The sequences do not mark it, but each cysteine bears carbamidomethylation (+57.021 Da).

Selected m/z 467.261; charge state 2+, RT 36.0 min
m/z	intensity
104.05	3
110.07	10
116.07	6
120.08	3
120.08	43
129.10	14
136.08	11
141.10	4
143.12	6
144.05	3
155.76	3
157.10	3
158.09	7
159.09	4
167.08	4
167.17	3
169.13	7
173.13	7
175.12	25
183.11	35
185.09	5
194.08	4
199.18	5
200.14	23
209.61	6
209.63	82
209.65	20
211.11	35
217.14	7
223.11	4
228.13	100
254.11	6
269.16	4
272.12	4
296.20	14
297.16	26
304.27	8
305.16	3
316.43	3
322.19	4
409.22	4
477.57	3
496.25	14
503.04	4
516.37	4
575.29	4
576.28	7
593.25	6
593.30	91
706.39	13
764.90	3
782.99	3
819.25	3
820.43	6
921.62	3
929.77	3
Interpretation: LNLPSSFR
Assignment confidence: 0.99
Modifications: none | Theoretical neutral mass: 932.5080 Da | Matched intensity: 58% | Measured neutral mass: 932.507 Da
Identified fragments:
mz,ion
228.13,b2
593.30,y5
120.08,imm. F
211.11,b2-17
297.16,y5^2+
175.12,y1
200.14,a2
496.25,y4
706.39,y6
576.28,y5-17
158.09,y1-17
254.11,int. PSS-18
820.43,y7
185.09,int. PS
272.12,int. PSS
167.08,int. PS-18
575.29,y5-18
409.22,y3
322.19,y2
305.16,y2-17
157.10,int. PS-28

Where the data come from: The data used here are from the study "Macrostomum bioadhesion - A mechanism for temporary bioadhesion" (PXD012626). organism=Macrostomum lignano. Cleavage enzyme: trypsin. Note that the data were acquired on Q Exactive with HCD fragmentation.